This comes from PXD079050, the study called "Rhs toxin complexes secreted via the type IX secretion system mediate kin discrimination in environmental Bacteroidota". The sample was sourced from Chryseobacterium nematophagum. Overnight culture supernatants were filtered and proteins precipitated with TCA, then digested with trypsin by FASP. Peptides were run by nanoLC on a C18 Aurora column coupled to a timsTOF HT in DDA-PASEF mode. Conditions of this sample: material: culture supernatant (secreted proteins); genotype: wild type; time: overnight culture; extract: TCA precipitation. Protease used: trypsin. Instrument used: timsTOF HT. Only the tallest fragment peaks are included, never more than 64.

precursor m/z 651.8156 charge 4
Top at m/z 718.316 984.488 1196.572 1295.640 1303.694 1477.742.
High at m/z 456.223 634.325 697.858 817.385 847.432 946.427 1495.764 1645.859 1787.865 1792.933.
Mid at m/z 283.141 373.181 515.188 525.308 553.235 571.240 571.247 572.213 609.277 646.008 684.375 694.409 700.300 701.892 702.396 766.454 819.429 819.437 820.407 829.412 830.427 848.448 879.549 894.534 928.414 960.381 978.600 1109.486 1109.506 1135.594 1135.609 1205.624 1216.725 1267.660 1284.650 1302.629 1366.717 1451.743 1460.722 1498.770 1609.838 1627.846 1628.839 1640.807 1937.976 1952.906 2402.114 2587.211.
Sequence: RTDLPTYHPDVVTYEVFDHDGK, probability 99%
Mass error: +1.6 ppm; Bond coverage: 13 of 21; Stretches of unproven order: R1-D3, L4-T6, P9-D10, H19-K22
Assigned peaks:
373.181 b3
456.223 y4
515.188 internal-FDHD
553.235 y5-18
571.247 y5
684.375 b6
697.858 b12^2
700.300 y6-18
718.316 y6
817.385 y7
819.437 a7
829.412 b7-18
847.432 b7
928.414 y8-18
946.427 y8
984.488 b8
1109.486 y9
1196.572 b10
1295.640 b11
1302.629 precursor^2
1477.742 b13-18
1495.764 b13
1640.807 b14-18
1787.865 b15